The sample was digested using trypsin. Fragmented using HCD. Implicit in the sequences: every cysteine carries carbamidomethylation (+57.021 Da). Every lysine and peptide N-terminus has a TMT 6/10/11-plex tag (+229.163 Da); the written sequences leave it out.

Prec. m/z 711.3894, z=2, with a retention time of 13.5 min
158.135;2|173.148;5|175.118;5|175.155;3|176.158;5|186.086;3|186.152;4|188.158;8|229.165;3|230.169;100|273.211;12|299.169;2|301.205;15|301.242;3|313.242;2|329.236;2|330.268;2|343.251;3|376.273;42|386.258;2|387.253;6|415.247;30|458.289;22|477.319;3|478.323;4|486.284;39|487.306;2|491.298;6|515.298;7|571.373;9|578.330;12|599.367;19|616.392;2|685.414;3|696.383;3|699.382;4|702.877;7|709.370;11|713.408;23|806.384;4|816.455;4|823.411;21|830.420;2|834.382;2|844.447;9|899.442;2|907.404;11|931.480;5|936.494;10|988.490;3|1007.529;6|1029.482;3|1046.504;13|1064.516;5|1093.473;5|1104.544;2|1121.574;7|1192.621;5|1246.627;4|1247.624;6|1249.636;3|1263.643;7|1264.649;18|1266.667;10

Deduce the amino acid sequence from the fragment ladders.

The neutral mass of the precursor (m/z 711.3894, 2+) is 1420.764 Da.

Series: y; read from: C-terminus; start: water plus a proton (19.018):
y1 376.273: +357.255 = K(+229.16)
y2 491.298: +115.025 = D
y3 578.330: +87.032 = S
y4 709.370: +131.040 = M
y5 823.411: +114.041 = N
y6 936.494: +113.083 = L/I
y7 1007.529: +71.035 = A
y8 1121.574: +114.045 = N
Intact peptide (MH+) less the final y ion: 300.20 = A with the terminal +229.16

b fragments, read from the N-terminus, starting with one proton (1.007):
b1 301.205: +300.198 = A with the terminal +229.16
b2 415.247: +114.042 = N
b3 486.284: +71.037 = A
b4 599.367: +113.083 = L/I
b5 713.408: +114.041 = N
b6 844.447: +131.039 = M
b7 931.480: +87.033 = S
b8 1046.504: +115.024 = D
How far from the last b ion to MH+ minus water? 357.26 = K(+229.16)

The matching sequence is ANAINMSDK, which has a calculated mass of 1420.775 Da. The steps do not tell L from I, so the letters chosen there are not shown by the ladders.

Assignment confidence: almost certain
What each peak is:
ion	m/z
y1	376.273
y2	491.298
y3	578.330
y4	709.370
y5	823.411
y6	936.494
y7	1007.529
y8	1121.574
b1	301.205
b2	415.247
b3	486.284
b4	599.367
b5	713.408
b6	844.447
b7	931.480
b8	1046.504
y5-NH3	806.384
y8-NH3	1104.544
b5-NH3	696.383
b8-NH3	1029.482
a1	273.211
a2	387.253
a3	458.289
a4	571.373
a5	685.414
a6	816.455
prec-NH3^2	702.877
int. NA	186.086
int. NAI	299.169
tag ion	230.169